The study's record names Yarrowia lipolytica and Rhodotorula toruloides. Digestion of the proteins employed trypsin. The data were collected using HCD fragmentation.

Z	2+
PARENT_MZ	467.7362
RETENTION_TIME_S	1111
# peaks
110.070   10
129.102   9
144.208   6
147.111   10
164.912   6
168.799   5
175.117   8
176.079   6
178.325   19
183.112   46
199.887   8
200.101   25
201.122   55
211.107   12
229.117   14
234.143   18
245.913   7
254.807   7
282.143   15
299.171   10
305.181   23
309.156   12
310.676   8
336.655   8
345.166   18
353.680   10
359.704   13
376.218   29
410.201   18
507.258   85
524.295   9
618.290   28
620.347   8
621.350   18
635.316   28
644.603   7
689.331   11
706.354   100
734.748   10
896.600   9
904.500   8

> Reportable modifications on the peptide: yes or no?
No, nothing to report.

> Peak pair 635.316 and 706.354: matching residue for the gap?
gap=71.038; residue=alanine (A); residue mass=71.037

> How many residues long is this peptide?
Residues: 9.

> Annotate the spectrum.
147.111: y_1; 234.143: y_2; 305.181: y_3; 376.218: y_4; 507.258: y_5; 635.316: y_6; 706.354: y_7; 353.680: y_7 2+; 229.117: b_2; 129.102: y_1-H2O; 618.290: y_6-NH3; 309.156: y_6-H2O 2+; 689.331: y_7-NH3; 345.166: y_7-NH3 2+; 211.107: b_2-H2O; 282.143: b_3-H2O; 410.201: b_4-H2O; 201.122: a_2; 200.101: int. AQ; 299.171: int. VAQ

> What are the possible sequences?
EVAQMAASK
Conf.: 99%

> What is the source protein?
Acyltransferase (AAT19DRAFT_13369, A0A2T0AEC2, Rhodotorula toruloides), residues 224 to 232 (not unique: other genes encoding it, 4).

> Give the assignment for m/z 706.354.
m/z 706.354 represents y_7, namely the last 7 residues (AQMAASK), charge 1+.

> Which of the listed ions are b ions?
b2.